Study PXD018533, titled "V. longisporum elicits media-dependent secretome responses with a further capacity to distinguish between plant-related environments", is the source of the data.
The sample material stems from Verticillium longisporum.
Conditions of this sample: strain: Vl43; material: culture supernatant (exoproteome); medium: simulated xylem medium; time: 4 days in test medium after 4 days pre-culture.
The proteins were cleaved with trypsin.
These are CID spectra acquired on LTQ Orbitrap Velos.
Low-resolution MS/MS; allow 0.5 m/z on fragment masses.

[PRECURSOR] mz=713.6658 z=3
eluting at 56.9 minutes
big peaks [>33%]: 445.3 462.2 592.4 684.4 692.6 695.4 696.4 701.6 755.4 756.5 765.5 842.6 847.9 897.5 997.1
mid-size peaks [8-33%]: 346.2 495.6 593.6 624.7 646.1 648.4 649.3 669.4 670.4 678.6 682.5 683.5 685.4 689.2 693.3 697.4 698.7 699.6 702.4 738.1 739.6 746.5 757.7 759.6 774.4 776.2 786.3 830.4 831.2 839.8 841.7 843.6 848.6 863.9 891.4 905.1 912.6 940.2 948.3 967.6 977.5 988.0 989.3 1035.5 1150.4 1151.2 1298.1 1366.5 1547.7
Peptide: YGAGIWQDGSDFSYFVQAK (0.99)
Modified residues: none; Chemical formula: C100H135N23O30; Cleavages seen: 12 of 18; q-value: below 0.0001; Precursor neutral mass: 2137.976 Da
Matched peaks: 346.2 y3 | 445.3 y4 | 462.2 b5 | 495.6 y8²⁺ | 592.4 y5 | 593.6 y5 iso1 | 624.7 y11²⁺ | 648.4 b6 | 682.5 y12²⁺ | 692.6 b13²⁺ | 746.5 y13²⁺ | 755.4 y6 | 765.5 b14-H2O²⁺ | 774.4 b14²⁺ | 830.4 y14-H2O²⁺ | 839.8 y14²⁺ | 842.6 y7 | 843.6 y7 iso1 | 847.9 b15²⁺ | 891.4 b8 | 897.5 b16²⁺ | 988.0 b18-H2O²⁺ | 997.1 b18²⁺ | 1035.5 b10 | 1150.4 b11 | 1547.7 b14